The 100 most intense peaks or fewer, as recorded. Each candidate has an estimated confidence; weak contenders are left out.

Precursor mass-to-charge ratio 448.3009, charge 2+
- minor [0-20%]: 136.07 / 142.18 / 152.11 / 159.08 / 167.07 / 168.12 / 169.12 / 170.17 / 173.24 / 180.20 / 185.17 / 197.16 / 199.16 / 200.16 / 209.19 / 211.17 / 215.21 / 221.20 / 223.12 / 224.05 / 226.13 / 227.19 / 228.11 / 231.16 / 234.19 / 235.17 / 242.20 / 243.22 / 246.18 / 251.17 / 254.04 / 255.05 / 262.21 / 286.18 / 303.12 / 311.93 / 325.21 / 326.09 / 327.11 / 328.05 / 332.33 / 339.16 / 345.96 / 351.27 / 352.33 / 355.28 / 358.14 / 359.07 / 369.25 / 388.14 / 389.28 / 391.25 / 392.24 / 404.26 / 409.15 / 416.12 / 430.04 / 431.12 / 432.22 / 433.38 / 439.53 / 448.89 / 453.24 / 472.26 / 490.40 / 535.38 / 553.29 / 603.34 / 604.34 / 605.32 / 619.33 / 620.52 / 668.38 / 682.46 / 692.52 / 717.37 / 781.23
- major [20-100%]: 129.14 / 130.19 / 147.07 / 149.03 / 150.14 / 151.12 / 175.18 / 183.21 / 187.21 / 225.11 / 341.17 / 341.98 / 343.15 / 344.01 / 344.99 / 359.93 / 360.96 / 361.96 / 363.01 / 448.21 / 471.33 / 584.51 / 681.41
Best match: LTPLKPVK - confident
Calculated mass: 894.5902 Da
Mass error: -3.3 ppm
Matched intensity: 25%
Protein: Store-operated calcium entry regulator STIMATE (STIMATE, Q86TL2)
Protein's organism: Homo sapiens
Precursor neutral mass: 894.587 Da
Stretches of unproven order: L1-T2
Matched peaks: 129.14 [y1-H2O] | 147.07 [y1] | 187.21 [a2] | 197.16 [b2-H2O] | 215.21 [b2] | 246.18 [y2] | 325.21 [y3-H2O] | 341.17 [y6++] | 343.15 [y3] | 439.53 [precursor-H2O++] | 453.24 [y4-H2O] | 471.33 [y4] | 472.26 [y4 13C] | 553.29 [b5] | 584.51 [y5] | 681.41 [y6] | 682.46 [y6 13C]

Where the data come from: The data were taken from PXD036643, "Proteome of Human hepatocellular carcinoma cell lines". The sample material stems from Homo sapiens. Sample details: run type: fraction series; strain: HCCLM3; material: cultured cells; health: hepatocellular carcinoma; medium: DMEM with 10% fetal bovine serum; extract: whole-cell lysate tryptic peptides, high-pH reversed-phase fractionated; fraction: 5. The proteins underwent trypsin digestion. Recorded with HCD fragmentation (instrument: Q Exactive HF). Low-resolution MS/MS; allow 0.5 m/z on fragment masses.